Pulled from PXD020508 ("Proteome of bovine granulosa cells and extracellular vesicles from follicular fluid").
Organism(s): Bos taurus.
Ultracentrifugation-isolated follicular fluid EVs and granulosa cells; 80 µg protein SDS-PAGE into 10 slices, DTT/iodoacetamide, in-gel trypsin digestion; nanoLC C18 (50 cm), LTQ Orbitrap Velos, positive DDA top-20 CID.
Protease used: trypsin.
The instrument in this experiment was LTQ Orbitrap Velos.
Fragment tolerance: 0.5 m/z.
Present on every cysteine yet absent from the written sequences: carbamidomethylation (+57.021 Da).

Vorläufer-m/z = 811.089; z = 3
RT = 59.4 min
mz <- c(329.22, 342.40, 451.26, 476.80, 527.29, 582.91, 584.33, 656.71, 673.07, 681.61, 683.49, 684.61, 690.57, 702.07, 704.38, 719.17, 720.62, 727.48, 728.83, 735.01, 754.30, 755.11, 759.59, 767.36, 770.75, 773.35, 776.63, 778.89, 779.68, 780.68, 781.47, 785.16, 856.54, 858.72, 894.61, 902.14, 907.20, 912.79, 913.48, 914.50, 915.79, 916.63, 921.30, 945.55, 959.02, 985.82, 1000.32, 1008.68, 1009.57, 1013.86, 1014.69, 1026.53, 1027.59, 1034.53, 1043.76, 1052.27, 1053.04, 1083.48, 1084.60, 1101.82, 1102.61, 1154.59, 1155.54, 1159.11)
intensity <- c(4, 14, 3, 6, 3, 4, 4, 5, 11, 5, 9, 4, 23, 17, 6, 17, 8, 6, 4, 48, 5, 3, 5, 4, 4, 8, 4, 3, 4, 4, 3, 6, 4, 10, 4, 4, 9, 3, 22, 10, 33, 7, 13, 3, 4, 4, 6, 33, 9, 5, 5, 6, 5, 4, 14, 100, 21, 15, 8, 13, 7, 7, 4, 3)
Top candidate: NDVSWNFEKFLVGPDGVPVRR
Match confidence: near certain, 99%
Elemental formula: C111H167N31O31
Intensity explained: 51%
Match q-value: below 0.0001
Source protein: Glutathione peroxidase 1 (GPX1, P00435)
Protein's organism: Bos taurus
Neutral mass: 2430.245 Da
Residues whose order the peaks leave open: K9-F10, L11-D15, G16-V17, P18-R21
Marked peaks: 329.22: b3, 342.40: y6^2, 527.29: y4, 582.91: y11^2, 584.33: b5-H2O, 673.07: y17^3, 683.49: y6, 684.61: y6 13C, 702.07: y18^3, 720.62: y13^2, 735.01: y19^3, 773.35: y20^3, 785.16: y14^2, 858.72: y15^2, 915.79: y16^2, 1008.68: y17^2, 1052.27: y18^2, 1101.82: y19^2, 1159.11: y20^2